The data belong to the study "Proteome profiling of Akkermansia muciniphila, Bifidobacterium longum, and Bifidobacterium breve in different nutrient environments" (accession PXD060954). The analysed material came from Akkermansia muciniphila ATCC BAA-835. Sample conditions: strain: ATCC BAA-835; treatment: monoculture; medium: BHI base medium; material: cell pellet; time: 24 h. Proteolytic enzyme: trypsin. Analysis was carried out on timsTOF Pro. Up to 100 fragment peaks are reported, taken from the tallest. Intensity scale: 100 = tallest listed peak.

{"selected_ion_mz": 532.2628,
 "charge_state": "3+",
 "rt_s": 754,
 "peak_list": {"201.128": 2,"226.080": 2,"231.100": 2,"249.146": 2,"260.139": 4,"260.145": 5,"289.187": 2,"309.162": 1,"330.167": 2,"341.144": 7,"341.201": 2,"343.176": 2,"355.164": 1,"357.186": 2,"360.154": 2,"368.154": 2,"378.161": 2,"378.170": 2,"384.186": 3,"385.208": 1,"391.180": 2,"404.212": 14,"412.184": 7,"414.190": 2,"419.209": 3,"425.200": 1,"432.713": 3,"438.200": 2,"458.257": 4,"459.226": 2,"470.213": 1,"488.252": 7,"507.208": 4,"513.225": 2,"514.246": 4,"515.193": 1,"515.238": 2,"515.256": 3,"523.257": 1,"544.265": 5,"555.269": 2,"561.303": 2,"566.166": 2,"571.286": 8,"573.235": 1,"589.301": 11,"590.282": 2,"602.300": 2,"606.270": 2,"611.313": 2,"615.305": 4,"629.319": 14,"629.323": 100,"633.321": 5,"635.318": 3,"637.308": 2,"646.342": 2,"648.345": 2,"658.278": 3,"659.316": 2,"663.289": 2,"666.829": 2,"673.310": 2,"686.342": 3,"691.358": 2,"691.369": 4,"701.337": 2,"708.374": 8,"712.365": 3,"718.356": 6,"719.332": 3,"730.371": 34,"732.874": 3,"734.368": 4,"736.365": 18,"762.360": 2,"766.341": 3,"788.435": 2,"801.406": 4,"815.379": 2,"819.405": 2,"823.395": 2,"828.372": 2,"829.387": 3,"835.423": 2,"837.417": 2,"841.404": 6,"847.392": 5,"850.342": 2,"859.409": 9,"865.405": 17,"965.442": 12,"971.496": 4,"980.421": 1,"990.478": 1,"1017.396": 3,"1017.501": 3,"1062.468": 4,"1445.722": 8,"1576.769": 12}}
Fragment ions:
260.15  b2
289.19  y3
330.17  int VET
341.14  int PQD
341.20  b3-H2O
404.21  y4
412.18  int PQDA
458.26  int KVET
488.25  b4
507.21  int ETFE
515.24  y5-NH3
523.26  b9-H2O 2+
561.30  a5
571.29  b5-H2O
589.30  b5
611.31  y6-H2O
629.32  y6
659.32  y12-H2O 2+
708.37  a6
712.37  y7-H2O
718.36  b6-H2O
719.33  b6-NH3
730.37  y7
736.37  b6
837.42  a7
841.40  y8-H2O
847.39  b7-H2O
859.41  y8
865.41  b7
1445.72  y13-H2O
Putative peptide: MKVETFETPQDAAK
Certainty: near certain
Theoretical neutral mass: 1593.7709 Da; Precursor error: -2.7 ppm; Share of listed intensity explained: 61%; Bond coverage: 8 of 13; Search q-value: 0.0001; Species: Akkermansia muciniphila; Neutral mass: 1593.767 Da; Residues the ladder does not order: M1-K2, V3-E4, P9-Q10, A12-K14